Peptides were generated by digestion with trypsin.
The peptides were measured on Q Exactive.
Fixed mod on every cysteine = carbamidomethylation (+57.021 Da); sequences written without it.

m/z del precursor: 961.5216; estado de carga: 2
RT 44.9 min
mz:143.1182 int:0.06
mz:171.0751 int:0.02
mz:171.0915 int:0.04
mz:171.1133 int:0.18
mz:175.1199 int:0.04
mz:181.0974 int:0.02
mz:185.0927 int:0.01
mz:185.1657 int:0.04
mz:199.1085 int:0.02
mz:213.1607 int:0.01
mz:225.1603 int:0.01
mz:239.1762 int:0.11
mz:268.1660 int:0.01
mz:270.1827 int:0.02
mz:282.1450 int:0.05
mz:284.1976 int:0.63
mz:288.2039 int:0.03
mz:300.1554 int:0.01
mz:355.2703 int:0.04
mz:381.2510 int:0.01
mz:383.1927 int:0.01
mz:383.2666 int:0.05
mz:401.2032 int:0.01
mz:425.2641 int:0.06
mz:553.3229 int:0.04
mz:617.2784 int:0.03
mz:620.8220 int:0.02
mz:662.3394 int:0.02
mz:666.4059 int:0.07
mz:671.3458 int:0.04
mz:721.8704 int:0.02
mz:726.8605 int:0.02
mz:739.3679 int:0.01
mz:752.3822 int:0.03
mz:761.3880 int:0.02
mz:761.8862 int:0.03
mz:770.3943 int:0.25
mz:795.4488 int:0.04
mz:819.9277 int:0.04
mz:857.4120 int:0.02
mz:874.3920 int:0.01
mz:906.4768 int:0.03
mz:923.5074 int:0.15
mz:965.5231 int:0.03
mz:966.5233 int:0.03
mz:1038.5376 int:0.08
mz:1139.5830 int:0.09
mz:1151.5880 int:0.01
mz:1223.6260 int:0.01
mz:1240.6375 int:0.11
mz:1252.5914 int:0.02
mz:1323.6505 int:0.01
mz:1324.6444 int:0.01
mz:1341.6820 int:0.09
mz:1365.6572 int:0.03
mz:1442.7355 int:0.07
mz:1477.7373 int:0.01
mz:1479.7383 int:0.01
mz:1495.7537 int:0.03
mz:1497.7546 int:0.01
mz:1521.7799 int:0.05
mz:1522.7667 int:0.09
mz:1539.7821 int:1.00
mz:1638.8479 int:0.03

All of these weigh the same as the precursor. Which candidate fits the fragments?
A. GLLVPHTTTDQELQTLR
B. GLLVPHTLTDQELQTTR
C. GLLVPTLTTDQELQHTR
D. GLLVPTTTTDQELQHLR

It is D, GLLVPTTTTDQELQHLR.

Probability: 99%
Matched peaks:
1539.7821 y13
284.1976 b3
770.3943 y13^2
171.1133 b2
923.5074 y7
1240.6375 y10
1522.7667 y13-NH3
1139.5830 y9
1341.6820 y11
1038.5376 y8
1442.7355 y12
666.4059 y5
143.1182 a2
425.2641 y3
383.2666 b4
1521.7799 y13-H2O
282.1450 int PTT-H2O
553.3229 y4
355.2703 a4
671.3458 y11^2
175.1199 y1
795.4488 y6
185.1657 int LV-CO
819.9277 y14^2
288.2039 y2
1638.8479 y14
761.8862 y13-NH3^2
617.2784 int PTTTTD
906.4768 y7-NH3
721.8704 y12^2
181.0974 int PT-H2O
199.1085 int PT
662.3394 y11-H2O^2
620.8220 y10^2
761.3880 y13-H2O^2
213.1607 int LV
300.1554 int PTT
1324.6444 y11-NH3
401.2032 int PTTT